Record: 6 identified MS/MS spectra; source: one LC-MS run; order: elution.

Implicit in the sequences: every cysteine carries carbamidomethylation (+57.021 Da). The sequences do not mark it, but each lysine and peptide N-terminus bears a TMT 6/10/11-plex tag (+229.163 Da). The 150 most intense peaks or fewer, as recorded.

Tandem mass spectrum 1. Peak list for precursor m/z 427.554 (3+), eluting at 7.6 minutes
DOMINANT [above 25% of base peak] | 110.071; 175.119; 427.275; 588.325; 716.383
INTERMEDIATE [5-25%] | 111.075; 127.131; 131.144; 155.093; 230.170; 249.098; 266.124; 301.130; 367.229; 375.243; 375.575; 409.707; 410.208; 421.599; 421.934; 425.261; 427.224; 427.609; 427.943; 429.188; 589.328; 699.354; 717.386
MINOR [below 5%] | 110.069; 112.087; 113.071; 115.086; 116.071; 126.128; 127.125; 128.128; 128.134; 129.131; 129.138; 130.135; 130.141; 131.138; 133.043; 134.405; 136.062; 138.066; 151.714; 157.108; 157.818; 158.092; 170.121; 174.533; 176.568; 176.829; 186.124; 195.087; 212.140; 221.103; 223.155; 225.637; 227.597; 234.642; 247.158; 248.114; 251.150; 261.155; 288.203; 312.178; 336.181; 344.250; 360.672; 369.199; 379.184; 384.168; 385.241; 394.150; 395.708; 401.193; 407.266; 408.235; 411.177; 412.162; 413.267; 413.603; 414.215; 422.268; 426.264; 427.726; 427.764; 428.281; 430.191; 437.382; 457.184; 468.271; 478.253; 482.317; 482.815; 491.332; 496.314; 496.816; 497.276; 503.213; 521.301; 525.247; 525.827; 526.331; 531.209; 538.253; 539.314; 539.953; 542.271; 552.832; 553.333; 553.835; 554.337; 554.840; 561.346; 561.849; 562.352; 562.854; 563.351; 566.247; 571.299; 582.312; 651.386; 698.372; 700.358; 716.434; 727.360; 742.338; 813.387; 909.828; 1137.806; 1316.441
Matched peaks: 175.12 = y1 | 312.18 = y2 | 369.20 = y3 | 582.31 = y5 | 742.34 = y6 | 367.23 = b1 | 468.27 = b2 | 234.64 = b2(2+) | 539.31 = b3 | 813.39 = b5 | 157.11 = y1-H2O | 158.09 = y1-NH3 | 225.64 = b2-H2O(2+) | 521.30 = b3-H2O | 261.16 = b3-H2O(2+) | 110.07 = Imm-H | 112.09 = Imm-R-NH3 | 133.04 = Imm-C(cam) | 230.17 = cleaved tag | 126.13 = reporter ion | 127.13 = reporter ion | 127.13 = reporter ion | 128.13 = reporter ion | 128.13 = reporter ion | 129.13 = reporter ion | 129.14 = reporter ion | 130.14 = reporter ion | 130.14 = reporter ion | 131.14 = reporter ion | 131.14 = reporter ion | 111.08 = Imm-H M+1
Peptide: HTACNVGHR
Estimated confidence: 99%
Calculated monoisotopic mass: 1279.6407 Da
Organism: Mus musculus

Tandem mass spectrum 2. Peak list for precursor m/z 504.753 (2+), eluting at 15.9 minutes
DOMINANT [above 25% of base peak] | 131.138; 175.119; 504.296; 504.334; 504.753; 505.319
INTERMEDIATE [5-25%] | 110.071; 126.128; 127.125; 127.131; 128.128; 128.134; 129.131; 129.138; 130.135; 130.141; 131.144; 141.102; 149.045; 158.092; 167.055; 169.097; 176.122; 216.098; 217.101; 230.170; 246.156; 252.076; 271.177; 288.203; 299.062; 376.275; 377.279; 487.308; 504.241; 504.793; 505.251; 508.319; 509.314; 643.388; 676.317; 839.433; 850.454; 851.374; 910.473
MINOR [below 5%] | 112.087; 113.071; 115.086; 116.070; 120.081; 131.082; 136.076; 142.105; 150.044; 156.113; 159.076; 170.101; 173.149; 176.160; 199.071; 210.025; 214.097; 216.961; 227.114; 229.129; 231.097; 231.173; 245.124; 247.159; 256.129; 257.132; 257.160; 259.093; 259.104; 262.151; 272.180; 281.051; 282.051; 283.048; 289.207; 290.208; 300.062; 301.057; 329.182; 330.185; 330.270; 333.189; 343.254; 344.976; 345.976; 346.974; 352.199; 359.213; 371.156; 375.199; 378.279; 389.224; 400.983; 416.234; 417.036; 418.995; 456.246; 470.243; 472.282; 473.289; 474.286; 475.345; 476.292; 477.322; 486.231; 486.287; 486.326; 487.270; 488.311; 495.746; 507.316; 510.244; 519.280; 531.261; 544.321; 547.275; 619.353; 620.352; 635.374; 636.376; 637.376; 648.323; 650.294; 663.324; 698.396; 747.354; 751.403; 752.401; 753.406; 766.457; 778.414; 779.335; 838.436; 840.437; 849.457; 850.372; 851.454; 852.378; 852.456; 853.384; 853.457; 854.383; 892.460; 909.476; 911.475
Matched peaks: 175.12 = y1 | 262.15 = y2 | 333.19 = y3 | 650.29 = y6 | 359.21 = b1 | 416.23 = b2 | 547.28 = b3 | 676.32 = b4 | 747.35 = b5 | 158.09 = y1-NH3 | 245.12 = y2-NH3 | 519.28 = a3 | 648.32 = a4 | 495.75 = prec-H2O(2+) | 504.75 = prec(2+) | 112.09 = Imm-R-NH3 | 230.17 = cleaved tag | 126.13 = reporter ion | 127.13 = reporter ion | 127.13 = reporter ion | 128.13 = reporter ion | 128.13 = reporter ion | 129.13 = reporter ion | 129.14 = reporter ion | 130.14 = reporter ion | 130.14 = reporter ion | 131.14 = reporter ion | 131.14 = reporter ion | 176.12 = y1 M+1 | 231.17 = cleaved tag M+1 | 505.25 = prec(2+) M+1
Peptide: EGMEASR
Estimated confidence: 98%
Calculated monoisotopic mass: 1007.4909 Da
Organism: Mus musculus

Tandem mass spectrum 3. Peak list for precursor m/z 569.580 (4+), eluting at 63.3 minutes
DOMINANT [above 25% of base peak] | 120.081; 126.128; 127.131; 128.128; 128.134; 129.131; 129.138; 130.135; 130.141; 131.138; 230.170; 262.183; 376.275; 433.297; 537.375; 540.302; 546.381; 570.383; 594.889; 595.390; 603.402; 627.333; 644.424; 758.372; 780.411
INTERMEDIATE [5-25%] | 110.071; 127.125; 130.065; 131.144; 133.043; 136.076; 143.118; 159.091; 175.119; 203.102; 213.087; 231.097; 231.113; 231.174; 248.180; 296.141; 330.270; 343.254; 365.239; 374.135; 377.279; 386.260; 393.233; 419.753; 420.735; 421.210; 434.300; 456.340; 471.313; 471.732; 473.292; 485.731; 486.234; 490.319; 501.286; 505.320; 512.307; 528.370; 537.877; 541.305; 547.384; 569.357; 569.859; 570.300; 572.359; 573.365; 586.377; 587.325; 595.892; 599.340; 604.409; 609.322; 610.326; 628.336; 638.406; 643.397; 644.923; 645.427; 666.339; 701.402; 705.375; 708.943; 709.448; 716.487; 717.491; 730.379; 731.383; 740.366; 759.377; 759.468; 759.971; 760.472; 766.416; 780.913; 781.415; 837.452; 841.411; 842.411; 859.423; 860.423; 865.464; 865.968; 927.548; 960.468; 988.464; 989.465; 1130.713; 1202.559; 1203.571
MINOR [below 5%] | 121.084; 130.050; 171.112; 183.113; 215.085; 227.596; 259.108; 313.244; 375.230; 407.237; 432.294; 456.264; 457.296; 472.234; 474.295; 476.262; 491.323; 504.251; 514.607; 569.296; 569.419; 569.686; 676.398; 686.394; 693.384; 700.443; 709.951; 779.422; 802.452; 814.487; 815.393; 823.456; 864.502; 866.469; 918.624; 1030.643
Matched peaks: 376.28 = y1 | 433.30 = y2 | 546.38 = y3 | 603.40 = y4 | 716.49 = y5 | 537.38 = y6(2+) | 594.89 = y7(2+) | 644.42 = y8(2+) | 708.94 = y9(2+) | 759.47 = y10(2+) | 393.23 = b1 | 540.30 = b2 | 627.33 = b3 | 758.37 = b4 | 859.42 = b5 | 988.46 = b6 | 1202.56 = b8 | 780.41 = b9(2+) | 865.46 = b11(2+) | 528.37 = y3-H2O | 586.38 = y4-NH3 | 609.32 = b3-H2O | 740.37 = b4-H2O | 841.41 = b5-H2O | 365.24 = a1 | 512.31 = a2 | 599.34 = a3 | 730.38 = a4 | 960.47 = a6 | 143.12 = internal LG-CO | 171.11 = internal LG | 203.10 = internal TE-CO | 213.09 = internal TE-H2O | 231.10 = internal TE | 473.29 = internal DK | 572.36 = internal VDK | 643.40 = internal DKLG | 701.40 = internal EVDK | 120.08 = Imm-F | 136.08 = Imm-Y | 230.17 = cleaved tag | 126.13 = reporter ion | 127.13 = reporter ion | 127.13 = reporter ion | 128.13 = reporter ion | 128.13 = reporter ion | 129.13 = reporter ion | 129.14 = reporter ion | 130.14 = reporter ion | 130.14 = reporter ion | 131.14 = reporter ion | 131.14 = reporter ion | 121.08 = Imm-F M+1 | 231.17 = cleaved tag M+1 | 377.28 = y1 M+1 | 434.30 = y2 M+1 | 474.30 = internal DK M+1 | 537.88 = y6(2+) M+1 | 541.31 = b2 M+1 | 547.38 = y3 M+1 | 573.37 = internal VDK M+1 | 595.39 = y7(2+) M+1 | 595.89 = y7(2+) M+2 | 604.41 = y4 M+1 | 610.33 = b3-H2O M+1 | 628.34 = b3 M+1 | 644.92 = y8(2+) M+1 | 645.43 = y8(2+) M+2 | 709.45 = y9(2+) M+1 | 709.95 = y9(2+) M+2 | 717.49 = y5 M+1 | 731.38 = a4 M+1 | 759.38 = b4 M+1 | 759.97 = y10(2+) M+1 | 760.47 = y10(2+) M+2 | 780.91 = b9(2+) M+1 | 781.42 = b9(2+) M+2 | 842.41 = b5-H2O M+1 | 860.42 = b5 M+1 | 865.97 = b11(2+) M+1 | 866.47 = b11(2+) M+2 | 989.47 = b6 M+1 | 1203.57 = b8 M+1
Peptide: YFSMTEVDKLGIGK
Estimated confidence: 99%
Calculated monoisotopic mass: 2274.2902 Da
Organism: Mus musculus

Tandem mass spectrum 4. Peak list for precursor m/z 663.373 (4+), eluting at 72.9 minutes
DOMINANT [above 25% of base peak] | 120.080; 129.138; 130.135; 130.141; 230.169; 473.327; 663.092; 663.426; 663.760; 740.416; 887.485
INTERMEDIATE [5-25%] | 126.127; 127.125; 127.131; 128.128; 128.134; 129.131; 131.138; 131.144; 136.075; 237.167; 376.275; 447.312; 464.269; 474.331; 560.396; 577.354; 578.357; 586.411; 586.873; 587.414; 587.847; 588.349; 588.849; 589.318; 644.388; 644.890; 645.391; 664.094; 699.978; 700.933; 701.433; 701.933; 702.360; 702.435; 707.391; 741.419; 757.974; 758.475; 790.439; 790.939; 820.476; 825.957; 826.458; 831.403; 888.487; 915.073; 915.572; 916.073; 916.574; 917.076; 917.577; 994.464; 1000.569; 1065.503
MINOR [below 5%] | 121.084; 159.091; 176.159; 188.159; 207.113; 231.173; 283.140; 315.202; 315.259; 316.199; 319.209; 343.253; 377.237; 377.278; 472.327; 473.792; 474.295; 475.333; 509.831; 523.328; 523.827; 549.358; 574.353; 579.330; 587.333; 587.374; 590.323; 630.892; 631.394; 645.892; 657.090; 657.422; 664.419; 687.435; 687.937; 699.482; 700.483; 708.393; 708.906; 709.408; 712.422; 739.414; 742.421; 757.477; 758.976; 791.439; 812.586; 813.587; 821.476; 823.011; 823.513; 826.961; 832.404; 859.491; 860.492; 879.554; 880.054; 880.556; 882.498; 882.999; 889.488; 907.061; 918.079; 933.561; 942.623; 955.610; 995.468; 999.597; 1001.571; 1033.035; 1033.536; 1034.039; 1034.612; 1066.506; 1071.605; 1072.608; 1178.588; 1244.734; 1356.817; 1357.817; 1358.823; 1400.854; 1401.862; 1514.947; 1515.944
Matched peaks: 376.28 = y1 | 473.33 = y2 | 237.17 = y2(2+) | 586.41 = y3 | 701.43 = y4 | 586.87 = y6(2+) | 644.39 = y7(2+) | 708.91 = y8(2+) | 790.44 = y9(2+) | 825.96 = y10(2+) | 882.50 = y11(2+) | 377.24 = b1 | 464.27 = b2 | 577.35 = b3 | 740.42 = b4 | 887.49 = b5 | 1000.57 = b6 | 1071.61 = b7 | 1033.04 = b13(2+) | 549.36 = a3 | 712.42 = a4 | 859.49 = a5 | 587.33 = internal DKN | 702.36 = internal DKND | 120.08 = Imm-F | 136.08 = Imm-Y | 230.17 = cleaved tag | 126.13 = reporter ion | 127.13 = reporter ion | 127.13 = reporter ion | 128.13 = reporter ion | 128.13 = reporter ion | 129.13 = reporter ion | 129.14 = reporter ion | 130.14 = reporter ion | 130.14 = reporter ion | 131.14 = reporter ion | 131.14 = reporter ion | 121.08 = Imm-F M+1 | 231.17 = cleaved tag M+1 | 377.28 = y1 M+1 | 474.33 = y2 M+1 | 475.33 = y2 M+2 | 578.36 = b3 M+1 | 587.37 = y6(2+) M+1 | 644.89 = y7(2+) M+1 | 645.39 = y7(2+) M+2 | 645.89 = y7(2+) M+3 | 702.44 = y4 M+1 | 709.41 = y8(2+) M+1 | 741.42 = b4 M+1 | 742.42 = b4 M+2 | 790.94 = y9(2+) M+1 | 791.44 = y9(2+) M+2 | 826.46 = y10(2+) M+1 | 826.96 = y10(2+) M+2 | 860.49 = a5 M+1 | 883.00 = y11(2+) M+1 | 888.49 = b5 M+1 | 889.49 = b5 M+2 | 1001.57 = b6 M+1 | 1033.54 = b13(2+) M+1 | 1034.04 = b13(2+) M+2 | 1072.61 = b7 M+1
Peptide: FSLYFLAYEDKNDIPK
Estimated confidence: 99%
Calculated monoisotopic mass: 2649.4663 Da
Organism: Mus musculus

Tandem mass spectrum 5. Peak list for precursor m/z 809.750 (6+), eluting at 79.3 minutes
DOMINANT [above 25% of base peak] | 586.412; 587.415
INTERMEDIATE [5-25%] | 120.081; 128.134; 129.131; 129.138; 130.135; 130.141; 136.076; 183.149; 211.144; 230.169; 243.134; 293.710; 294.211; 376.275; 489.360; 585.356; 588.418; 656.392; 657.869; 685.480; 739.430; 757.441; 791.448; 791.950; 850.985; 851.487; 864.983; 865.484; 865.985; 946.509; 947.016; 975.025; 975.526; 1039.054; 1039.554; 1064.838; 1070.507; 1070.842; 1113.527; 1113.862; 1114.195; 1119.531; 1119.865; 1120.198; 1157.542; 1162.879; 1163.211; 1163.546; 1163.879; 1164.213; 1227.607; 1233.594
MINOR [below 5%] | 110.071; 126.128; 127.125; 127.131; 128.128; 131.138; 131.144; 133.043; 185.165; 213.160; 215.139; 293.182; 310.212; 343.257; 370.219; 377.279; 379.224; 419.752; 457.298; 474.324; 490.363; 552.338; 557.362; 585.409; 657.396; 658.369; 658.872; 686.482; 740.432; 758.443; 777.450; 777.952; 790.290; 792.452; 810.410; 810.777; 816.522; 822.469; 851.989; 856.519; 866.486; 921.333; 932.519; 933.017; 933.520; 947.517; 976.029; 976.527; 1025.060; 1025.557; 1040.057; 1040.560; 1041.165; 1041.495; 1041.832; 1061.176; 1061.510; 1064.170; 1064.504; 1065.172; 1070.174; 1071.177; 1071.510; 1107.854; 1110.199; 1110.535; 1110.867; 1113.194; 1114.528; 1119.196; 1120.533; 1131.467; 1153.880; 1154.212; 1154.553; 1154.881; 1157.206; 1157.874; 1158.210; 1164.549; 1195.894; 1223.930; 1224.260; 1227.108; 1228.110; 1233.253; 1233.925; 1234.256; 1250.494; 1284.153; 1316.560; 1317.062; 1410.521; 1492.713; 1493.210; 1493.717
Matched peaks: 376.28 = y1 | 489.36 = y2 | 586.41 = y3 | 293.71 = y3(2+) | 685.48 = y4 | 816.52 = y5 | 343.26 = b1 | 457.30 = b2 | 585.36 = b3 | 656.39 = b4 | 757.44 = b5 | 657.87 = b10(2+) | 791.45 = b13(2+) | 864.98 = b14(2+) | 946.51 = b15(2+) | 975.03 = b16(2+) | 1039.05 = b17(2+) | 1227.11 = b20(2+) | 1492.71 = b25(2+) | 1041.17 = b26(3+) | 1070.17 = b27(3+) | 1119.20 = b28(3+) | 1162.88 = b29(3+) | 739.43 = b5-H2O | 557.36 = a3 | 183.15 = internal PI-CO | 185.17 = internal IV-CO | 211.14 = internal PI | 213.16 = internal IV | 215.14 = internal EI-CO | 243.13 = internal EI | 310.21 = internal PIV | 552.34 = internal PIVLE | 110.07 = Imm-H | 120.08 = Imm-F | 133.04 = Imm-C(cam) | 136.08 = Imm-Y | 230.17 = cleaved tag | 126.13 = reporter ion | 127.13 = reporter ion | 127.13 = reporter ion | 128.13 = reporter ion | 128.13 = reporter ion | 129.13 = reporter ion | 129.14 = reporter ion | 130.14 = reporter ion | 130.14 = reporter ion | 131.14 = reporter ion | 131.14 = reporter ion | 294.21 = y3(2+) M+1 | 377.28 = y1 M+1 | 490.36 = y2 M+1 | 587.42 = y3 M+1 | 588.42 = y3 M+2 | 657.40 = b4 M+1 | 658.37 = b10(2+) M+1 | 658.87 = b10(2+) M+2 | 686.48 = y4 M+1 | 740.43 = b5-H2O M+1 | 758.44 = b5 M+1 | 791.95 = b13(2+) M+1 | 792.45 = b13(2+) M+2 | 865.48 = b14(2+) M+1 | 865.99 = b14(2+) M+2 | 866.49 = b14(2+) M+3 | 947.02 = b15(2+) M+1 | 947.52 = b15(2+) M+2 | 975.53 = b16(2+) M+1 | 976.03 = b16(2+) M+2 | 976.53 = b16(2+) M+3 | 1039.55 = b17(2+) M+1 | 1040.06 = b17(2+) M+2 | 1040.56 = b17(2+) M+3 | 1041.50 = b26(3+) M+1 | 1041.83 = b26(3+) M+2 | 1070.51 = b27(3+) M+1 | 1070.84 = b27(3+) M+2 | 1071.18 = b27(3+) M+3 | 1119.53 = b28(3+) M+1 | 1119.87 = b28(3+) M+2 | 1120.20 = b28(3+) M+3 | 1163.21 = b29(3+) M+1 | 1163.55 = b29(3+) M+2 | 1163.88 = b29(3+) M+3 | 1227.61 = b20(2+) M+1 | 1228.11 = b20(2+) M+2 | 1493.21 = b25(2+) M+1 | 1493.72 = b25(2+) M+2
Peptide: LNQATVTSNRPGLFYGQCSEICGSNHSFMPIVLEMVPLK
Estimated confidence: 99%
Calculated monoisotopic mass: 4852.4579 Da

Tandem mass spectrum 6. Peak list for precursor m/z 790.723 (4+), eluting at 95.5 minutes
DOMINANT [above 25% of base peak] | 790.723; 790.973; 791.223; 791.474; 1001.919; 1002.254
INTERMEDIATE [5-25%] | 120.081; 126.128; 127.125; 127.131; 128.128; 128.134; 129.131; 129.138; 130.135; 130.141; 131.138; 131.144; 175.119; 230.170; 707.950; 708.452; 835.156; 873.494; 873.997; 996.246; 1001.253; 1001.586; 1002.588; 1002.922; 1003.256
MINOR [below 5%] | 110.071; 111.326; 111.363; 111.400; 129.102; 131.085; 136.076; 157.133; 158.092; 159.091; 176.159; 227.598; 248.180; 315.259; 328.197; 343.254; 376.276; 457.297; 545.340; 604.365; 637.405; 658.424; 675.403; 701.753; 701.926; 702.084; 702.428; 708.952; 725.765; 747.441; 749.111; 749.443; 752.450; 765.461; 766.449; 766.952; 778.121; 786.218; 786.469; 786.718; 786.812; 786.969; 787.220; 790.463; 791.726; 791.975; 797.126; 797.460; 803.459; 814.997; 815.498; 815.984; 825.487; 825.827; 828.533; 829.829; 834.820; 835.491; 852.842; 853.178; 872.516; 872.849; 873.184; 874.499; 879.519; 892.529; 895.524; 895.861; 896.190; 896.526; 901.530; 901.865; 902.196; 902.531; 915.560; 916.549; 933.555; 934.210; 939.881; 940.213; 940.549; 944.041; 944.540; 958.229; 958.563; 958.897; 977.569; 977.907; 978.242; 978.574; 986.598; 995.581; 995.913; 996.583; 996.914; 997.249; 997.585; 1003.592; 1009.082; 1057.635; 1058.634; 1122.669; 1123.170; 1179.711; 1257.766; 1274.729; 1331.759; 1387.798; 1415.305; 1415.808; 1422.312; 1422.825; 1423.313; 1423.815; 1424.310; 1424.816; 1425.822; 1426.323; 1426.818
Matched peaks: 175.12 = y1 | 545.34 = y5 | 658.42 = y6 | 828.53 = y8 | 915.56 = y9 | 986.60 = y10 | 1057.64 = y11 | 707.95 = y12(2+) | 765.46 = y13(2+) | 815.00 = y14(2+) | 879.52 = y15(2+) | 944.04 = y16(2+) | 1122.67 = y17(2+) | 786.47 = y18(3+) | 852.84 = y20(3+) | 939.88 = y22(3+) | 343.25 = b1 | 457.30 = b2 | 604.37 = b3 | 675.40 = b4 | 803.46 = b5 | 916.55 = b6 | 637.41 = b7(2+) | 701.93 = b8(2+) | 766.45 = b9(2+) | 815.98 = b10(2+) | 873.49 = b11(2+) | 701.75 = b12(3+) | 749.11 = b14(3+) | 778.12 = b15(3+) | 797.13 = b16(3+) | 834.82 = b17(3+) | 872.52 = b18(3+) | 901.53 = b19(3+) | 958.23 = b21(3+) | 158.09 = y1-NH3 | 328.20 = y3-NH3 | 315.26 = a1 | 786.22 = prec-H2O(4+) | 790.72 = prec(4+) | 120.08 = Imm-F | 230.17 = cleaved tag | 126.13 = reporter ion | 127.13 = reporter ion | 127.13 = reporter ion | 128.13 = reporter ion | 128.13 = reporter ion | 129.13 = reporter ion | 129.14 = reporter ion | 130.14 = reporter ion | 130.14 = reporter ion | 131.14 = reporter ion | 131.14 = reporter ion | 702.08 = b12(3+) M+1 | 702.43 = b8(2+) M+1 | 708.45 = y12(2+) M+1 | 708.95 = y12(2+) M+2 | 749.44 = b14(3+) M+1 | 766.95 = b9(2+) M+1 | 790.97 = prec(4+) M+1 | 791.22 = prec(4+) M+2 | 791.47 = prec(4+) M+3 | 797.46 = b16(3+) M+1 | 815.50 = y14(2+) M+1 | 835.16 = b17(3+) M+1 | 835.49 = b17(3+) M+2 | 853.18 = y20(3+) M+1 | 872.85 = b18(3+) M+1 | 873.18 = b18(3+) M+2 | 874.00 = b11(2+) M+1 | 874.50 = b11(2+) M+2 | 901.87 = b19(3+) M+1 | 902.20 = b19(3+) M+2 | 902.53 = b19(3+) M+3 | 940.21 = y22(3+) M+1 | 940.55 = y22(3+) M+2 | 944.54 = y16(2+) M+1 | 958.56 = b21(3+) M+1 | 958.90 = b21(3+) M+2 | 1058.63 = y11 M+1 | 1123.17 = y17(2+) M+1
Peptide: LNFAQLKEEVDKAASGLLSIGLR
Estimated confidence: 99%
Calculated monoisotopic mass: 3158.8636 Da
Organism: Mus musculus

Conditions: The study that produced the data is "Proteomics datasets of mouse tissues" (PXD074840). Origin (species): Mus musculus. The sample: strain: C57BL/6N; sex: male and female mixed in TMT set. Proteins were proteolysed with trypsin. Instrument used: Orbitrap Exploris 240. Fragmentation used: HCD.